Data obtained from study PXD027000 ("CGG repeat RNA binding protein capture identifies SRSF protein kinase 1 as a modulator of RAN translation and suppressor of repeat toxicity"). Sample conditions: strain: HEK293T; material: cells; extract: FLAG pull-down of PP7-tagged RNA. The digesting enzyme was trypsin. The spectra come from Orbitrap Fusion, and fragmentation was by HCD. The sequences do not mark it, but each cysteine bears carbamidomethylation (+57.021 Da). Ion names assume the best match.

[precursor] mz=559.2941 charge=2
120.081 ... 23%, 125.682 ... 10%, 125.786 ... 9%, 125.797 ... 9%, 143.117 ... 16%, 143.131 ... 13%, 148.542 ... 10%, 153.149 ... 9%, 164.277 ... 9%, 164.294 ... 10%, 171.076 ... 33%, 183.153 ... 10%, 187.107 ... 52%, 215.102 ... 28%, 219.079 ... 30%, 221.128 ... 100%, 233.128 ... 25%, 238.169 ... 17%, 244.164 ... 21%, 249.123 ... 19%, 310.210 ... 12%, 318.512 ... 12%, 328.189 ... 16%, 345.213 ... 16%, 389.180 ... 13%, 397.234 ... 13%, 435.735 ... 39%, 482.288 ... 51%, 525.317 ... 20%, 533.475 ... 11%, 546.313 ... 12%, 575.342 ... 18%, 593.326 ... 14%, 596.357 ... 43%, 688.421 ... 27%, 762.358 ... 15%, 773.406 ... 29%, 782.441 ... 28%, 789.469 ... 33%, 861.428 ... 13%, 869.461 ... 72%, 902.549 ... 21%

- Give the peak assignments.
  {"y2 +SK[Label:2H(4)]": 238.169, "y5 +SVT": 525.317, "y6 +A": 596.357, "y7 +W": 782.441, "y8 +S": 869.461, "b2 +TF": 249.123, "a2": 221.128, "imm(F)": 120.081}

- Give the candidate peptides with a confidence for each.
  TFSWASVTSK[Label:2H(4)]
Reliability: firm, 99%
Next best: n/a

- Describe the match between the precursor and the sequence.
  Calculated m/z 559.2949 implies an error of -1.5 ppm.

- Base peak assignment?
  The signal at m/z 221.128 is annotated a2: the first 2 residues (TF), charge 1+, minus CO.